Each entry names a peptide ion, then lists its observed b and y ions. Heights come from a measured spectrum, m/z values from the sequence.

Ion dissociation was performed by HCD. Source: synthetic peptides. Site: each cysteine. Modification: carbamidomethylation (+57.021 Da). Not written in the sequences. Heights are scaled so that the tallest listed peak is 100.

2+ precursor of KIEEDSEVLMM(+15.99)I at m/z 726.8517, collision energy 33
132.102 13 y1
242.186 5 b2
279.137 100 y2
371.229 11 b3
410.178 29 y3
465.724 6 b8²⁺
500.271 7 b4
522.266 5 b9²⁺
523.262 4 y4
615.298 9 b5
702.330 5 b6
831.373 35 b7
930.441 75 b8
1043.526 57 b9
1174.566 16 b10

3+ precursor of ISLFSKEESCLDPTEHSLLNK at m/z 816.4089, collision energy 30
147.113 37 y1
201.123 41 b2
261.156 36 y2
314.207 10 b3
374.240 10 y3
471.256 12 y8²⁺
511.264 12 b9²⁺
519.783 100 y9²⁺
574.356 15 y5
577.296 13 y10²⁺
705.334 11 b12²⁺
711.415 25 y6
886.412 11 y15²⁺
950.459 12 y16²⁺
993.975 20 y17²⁺
1021.520 18 b9
1038.558 78 y9
1067.510 18 y18²⁺
1153.585 22 y10
1167.568 21 y20²⁺
1181.551 16 b10
1409.662 27 b12

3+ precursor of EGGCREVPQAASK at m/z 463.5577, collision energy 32
147.113 10 y1
187.071 1 b2
234.145 16 y2
280.616 3 b5²⁺
301.169 47 y6²⁺
305.182 13 y3
376.219 38 y4
443.198 1 b8²⁺
493.275 1 y9²⁺
504.278 16 y5
560.225 3 b5
573.290 2 y10²⁺
578.264 1 b11²⁺
601.330 100 y6
601.801 5 y11²⁺
630.312 11 y12²⁺
689.267 9 b6
700.399 1 y7
788.336 6 b7
829.441 1 y8

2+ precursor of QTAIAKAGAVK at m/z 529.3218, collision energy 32
147.113 87 y1
230.114 45 b2
246.181 15 y2
301.151 19 b3
374.240 9 y4
379.250 8 y8²⁺
414.235 9 b4
414.769 12 y9²⁺
445.277 40 y5
456.269 10 b10²⁺
465.293 12 y10²⁺
485.272 12 b5
573.372 42 y6
644.409 100 y7
757.493 45 y8
828.530 89 y9
911.531 10 b10
929.578 17 y10

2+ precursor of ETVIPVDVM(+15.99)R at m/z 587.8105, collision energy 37
175.119 63 y1
231.098 70 b2
330.166 46 b3
366.689 23 y6²⁺
421.223 25 y3
423.231 3 y7²⁺
536.250 20 y4
635.318 13 y5
732.371 100 y6
845.455 6 y7
944.523 2 y8

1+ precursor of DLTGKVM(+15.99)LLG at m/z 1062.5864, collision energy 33
189.123 1 y2
229.118 21 b2
330.166 24 b3
387.187 13 b4
449.243 2 y4
515.282 34 b5
548.311 2 y5
614.351 100 b6
676.406 5 y6
733.428 10 y7
761.386 34 b7
834.475 5 y8
874.470 28 b8
947.559 3 y9
987.554 17 b9

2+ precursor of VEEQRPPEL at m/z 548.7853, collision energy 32
132.102 9 y1
229.118 38 b2
358.161 3 b3
358.197 6 y3
370.190 3 b6²⁺
455.250 29 y4
611.351 18 y5
642.321 11 b5
739.410 33 y6
868.452 100 y7
965.469 6 b8
997.495 41 y8

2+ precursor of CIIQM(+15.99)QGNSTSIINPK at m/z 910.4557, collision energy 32
147.113 11 y1
244.166 75 y2
274.122 100 b2
358.208 53 y3
387.206 27 b3
471.293 25 y4
515.265 11 b4
584.377 8 y5
662.300 7 b5
671.409 15 y6
717.356 2 y13²⁺
772.456 8 y7
790.359 3 b6
847.380 2 b7
859.488 13 y8
961.423 2 b8
973.531 9 y9
1030.553 40 y10
1158.611 22 y11
1305.647 18 y12
1433.705 8 y13
1546.789 6 y14

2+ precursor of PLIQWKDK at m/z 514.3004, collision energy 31
147.113 16 y1
211.144 77 b2
262.140 20 y2
324.228 15 b3
390.235 14 y3
409.232 5 y6²⁺
441.248 4 b7²⁺
452.287 12 b4
465.774 7 y7²⁺
576.314 31 y4
638.366 5 b5
704.373 35 y5
766.461 3 b6
817.457 100 y6
881.488 7 b7
930.541 43 y7

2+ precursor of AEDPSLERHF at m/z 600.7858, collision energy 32
166.086 15 y1
201.087 61 b2
303.145 6 y2
316.114 19 b3
351.190 3 y5²⁺
394.706 8 y6²⁺
443.233 100 y7²⁺
459.246 13 y3
500.746 27 y8²⁺
518.246 3 b9²⁺
565.267 5 y9²⁺
588.289 17 y4
701.373 21 y5
788.405 39 y6
885.458 91 y7
898.427 5 b8
1000.485 22 y8

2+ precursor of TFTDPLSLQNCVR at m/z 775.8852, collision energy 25
175.119 25 y1
249.123 52 b2
350.171 6 b3
465.198 32 b4
543.790 82 y9²⁺
548.261 9 y4
562.251 5 b5
651.827 30 y11²⁺
675.335 7 b6
676.320 30 y5
762.367 8 b7
789.404 20 y6
876.436 36 y7
989.520 6 y8
1086.572 100 y9
1201.599 24 y10
1302.647 26 y11

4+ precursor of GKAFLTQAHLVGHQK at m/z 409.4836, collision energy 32
147.113 85 y1
186.124 62 b2
257.161 56 b3
275.171 27 y2
404.229 74 b4
409.232 65 b8²⁺
409.735 100 y7²⁺
412.230 21 y3
445.254 29 y8²⁺
454.254 12 b13³⁺
469.252 82 y4
509.283 19 y9²⁺
517.313 20 b5
559.807 73 y10²⁺
568.320 64 y5
616.349 28 y11²⁺
681.404 65 y6
818.463 29 y7
889.500 32 y8

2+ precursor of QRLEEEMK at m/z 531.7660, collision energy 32
147.113 100 y1
278.153 33 y2
407.196 4 y3
527.294 11 b4
656.336 20 b5
778.365 4 y6
785.379 80 b6
916.419 43 b7

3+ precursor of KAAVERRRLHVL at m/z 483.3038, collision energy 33
132.102 5 y1
200.139 3 b2
231.170 3 y2
368.229 3 y3
397.261 3 y6²⁺
406.248 1 b7²⁺
475.312 51 y7²⁺
481.313 1 y4
484.299 4 b8²⁺
499.287 8 b5
539.833 2 y8²⁺
540.841 1 b9²⁺
589.367 4 y9²⁺
609.371 6 b10²⁺
624.886 41 y10²⁺
637.414 2 y5
660.405 100 y11²⁺
793.516 1 y6